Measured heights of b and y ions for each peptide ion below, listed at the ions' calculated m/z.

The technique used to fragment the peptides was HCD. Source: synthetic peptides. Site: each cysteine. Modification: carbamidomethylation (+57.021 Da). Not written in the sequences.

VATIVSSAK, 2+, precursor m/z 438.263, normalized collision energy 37
[
• picco 147.113 int. 50 y1
• picco 171.113 int. 63 b2
• picco 218.150 int. 25 y2
• picco 272.160 int. 11 b3
• picco 305.182 int. 40 y3
• picco 385.245 int. 6 b4
• picco 392.214 int. 87 y4
• picco 491.282 int. 100 y5
• picco 604.366 int. 29 y6
• picco 705.414 int. 41 y7
• picco 776.451 int. 30 y8
]

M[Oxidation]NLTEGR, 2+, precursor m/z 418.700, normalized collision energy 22
[
• picco 175.119 int. 21 y1
• picco 232.140 int. 22 y2
• picco 262.086 int. 37 b2
• picco 361.183 int. 25 y3
• picco 375.170 int. 33 b3
• picco 462.231 int. 100 y4
• picco 575.315 int. 59 y5
• picco 689.358 int. 28 y6
]

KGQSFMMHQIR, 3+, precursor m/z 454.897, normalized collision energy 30
[
• picco 175.119 int. 40 y1
• picco 186.124 int. 5 b2
• picco 277.164 int. 49 y4++
• picco 288.203 int. 35 y2
• picco 314.182 int. 4 b3
• picco 342.684 int. 14 y5++
• picco 401.214 int. 8 b4
• picco 408.204 int. 10 y6++
• picco 416.262 int. 73 y3
• picco 474.215 int. 5 b8++
• picco 481.739 int. 11 y7++
• picco 525.255 int. 40 y8++
• picco 538.244 int. 5 b9++
• picco 548.283 int. 25 b5
• picco 553.320 int. 100 y4
• picco 617.795 int. 77 y10++
• picco 679.323 int. 27 b6
• picco 684.361 int. 52 y5
• picco 810.364 int. 14 b7
• picco 815.401 int. 29 y6
• picco 947.423 int. 3 b8
• picco 962.470 int. 11 y7
• picco 1049.502 int. 26 y8
]

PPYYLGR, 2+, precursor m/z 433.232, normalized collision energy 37
[
• picco 175.119 int. 28 y1
• picco 195.113 int. 3 b2
• picco 232.140 int. 11 y2
• picco 345.224 int. 21 y3
• picco 358.176 int. 2 b3
• picco 384.706 int. 10 y6++
• picco 508.288 int. 81 y4
• picco 521.239 int. 2 b4
• picco 634.324 int. 1 b5
• picco 671.351 int. 94 y5
• picco 768.404 int. 100 y6
]

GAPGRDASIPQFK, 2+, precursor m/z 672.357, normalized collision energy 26
[
• picco 129.066 int. 1 b2
• picco 147.113 int. 10 y1
• picco 226.119 int. 12 b3
• picco 294.181 int. 29 y2
• picco 413.214 int. 1 b9++
• picco 422.240 int. 2 y3
• picco 439.241 int. 3 b5
• picco 461.741 int. 6 b10++
• picco 519.293 int. 85 y4
• picco 525.770 int. 10 b11++
• picco 554.268 int. 6 b6
• picco 599.304 int. 9 b12++
• picco 608.328 int. 36 y11++
• picco 625.305 int. 2 b7
• picco 632.377 int. 4 y5
• picco 643.846 int. 2 y12++
• picco 712.337 int. 7 b8
• picco 719.409 int. 1 y6
• picco 790.446 int. 4 y7
• picco 825.421 int. 100 b9
• picco 905.473 int. 2 y8
• picco 922.474 int. 2 b10
• picco 1050.533 int. 29 b11
• picco 1118.595 int. 1 y10
• picco 1197.601 int. 12 b12
• picco 1215.648 int. 5 y11
]

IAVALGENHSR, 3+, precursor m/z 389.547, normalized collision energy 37
[
• picco 175.119 int. 27 y1
• picco 185.128 int. 38 b2
• picco 200.109 int. 3 y3++
• picco 257.130 int. 5 y4++
• picco 262.151 int. 20 y2
• picco 284.197 int. 2 b3
• picco 321.651 int. 2 y5++
• picco 350.162 int. 21 y6++
• picco 399.210 int. 16 y3
• picco 406.704 int. 10 y7++
• picco 442.223 int. 1 y8++
• picco 513.253 int. 34 y4
• picco 642.295 int. 11 y5
• picco 699.317 int. 100 y6
• picco 812.401 int. 32 y7
• picco 883.438 int. 30 y8
]

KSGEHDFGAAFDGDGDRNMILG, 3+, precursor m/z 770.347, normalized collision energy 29
[
• picco 189.123 int. 53 y2
• picco 327.646 int. 5 b6++
• picco 429.691 int. 9 b8++
• picco 465.209 int. 32 b9++
• picco 500.728 int. 45 b10++
• picco 539.257 int. 8 b5
• picco 574.262 int. 14 b11++
• picco 631.775 int. 11 b12++
• picco 654.284 int. 16 b6
• picco 717.800 int. 6 b14++
• picco 746.310 int. 8 b15++
• picco 929.411 int. 14 b9
• picco 938.896 int. 60 b18++
• picco 1000.448 int. 20 b10
• picco 1004.416 int. 100 b19++
• picco 1047.453 int. 37 y20++
• picco 1060.958 int. 58 b20++
• picco 1262.544 int. 7 b12
• picco 1309.584 int. 9 y12
]

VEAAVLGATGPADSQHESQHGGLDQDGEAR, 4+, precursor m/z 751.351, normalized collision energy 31
[
• picco 175.119 int. 13 y1
• picco 229.118 int. 66 b2
• picco 246.156 int. 25 y2
• picco 300.155 int. 61 b3
• picco 371.193 int. 79 b4
• picco 432.220 int. 45 y4
• picco 470.261 int. 30 b5
• picco 577.763 int. 25 y11++
• picco 583.345 int. 6 b6
• picco 675.306 int. 34 y6
• picco 685.308 int. 17 y13++
• picco 711.978 int. 81 y20+++
• picco 730.985 int. 98 y21+++
• picco 749.829 int. 17 y14++
• picco 764.667 int. 75 y22+++
• picco 788.346 int. 20 y23+++
• picco 790.333 int. 16 y7
• picco 807.353 int. 89 y24+++
• picco 818.359 int. 37 y15++
• picco 845.048 int. 49 y25+++
• picco 882.388 int. 13 y16++
• picco 903.417 int. 6 y8
• picco 925.904 int. 65 y17++
• picco 960.438 int. 20 y9
• picco 983.418 int. 45 y18++
• picco 1017.460 int. 52 y10
• picco 1018.936 int. 22 y19++
• picco 1067.463 int. 96 y20++
• picco 1095.973 int. 100 y21++
• picco 1146.497 int. 45 y22++
• picco 1154.518 int. 18 y11
• picco 1182.016 int. 12 y23++
• picco 1210.526 int. 47 y24++
• picco 1267.069 int. 6 y25++
• picco 1369.609 int. 8 y13
]

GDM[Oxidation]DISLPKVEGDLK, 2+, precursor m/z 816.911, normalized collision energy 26
[
• picco 147.113 int. 16 y1
• picco 260.197 int. 57 y2
• picco 320.091 int. 10 b3
• picco 432.245 int. 13 y4
• picco 435.118 int. 32 b4
• picco 548.202 int. 24 b5
• picco 561.288 int. 13 y5
• picco 599.856 int. 14 y11++
• picco 635.234 int. 13 b6
• picco 657.369 int. 3 y12++
• picco 660.356 int. 7 y6
• picco 687.316 int. 2 b13++
• picco 730.887 int. 35 y13++
• picco 743.858 int. 3 b14++
• picco 748.318 int. 13 b7
• picco 885.504 int. 100 y8
• picco 998.588 int. 17 y9
• picco 1072.534 int. 7 b10
• picco 1085.620 int. 75 y10
• picco 1198.704 int. 10 y11
• picco 1201.577 int. 5 b11
• picco 1313.731 int. 7 y12
• picco 1373.625 int. 28 b13
• picco 1486.709 int. 3 b14
]

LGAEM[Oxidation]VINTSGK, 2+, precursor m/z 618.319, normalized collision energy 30
[
• picco 147.113 int. 8 y1
• picco 171.113 int. 54 b2
• picco 204.134 int. 19 y2
• picco 242.150 int. 30 b3
• picco 291.166 int. 27 y3
• picco 371.193 int. 16 b4
• picco 392.214 int. 31 y4
• picco 433.226 int. 13 y8++
• picco 497.747 int. 13 y9++
• picco 506.257 int. 79 y5
• picco 518.228 int. 13 b5
• picco 533.266 int. 11 y10++
• picco 561.777 int. 6 y11++
• picco 617.296 int. 17 b6
• picco 619.341 int. 100 y6
• picco 718.409 int. 81 y7
• picco 730.380 int. 6 b7
• picco 844.423 int. 2 b8
• picco 865.445 int. 58 y8
• picco 945.471 int. 1 b9
• picco 994.487 int. 27 y9
• picco 1065.525 int. 12 y10
• picco 1122.546 int. 31 y11
]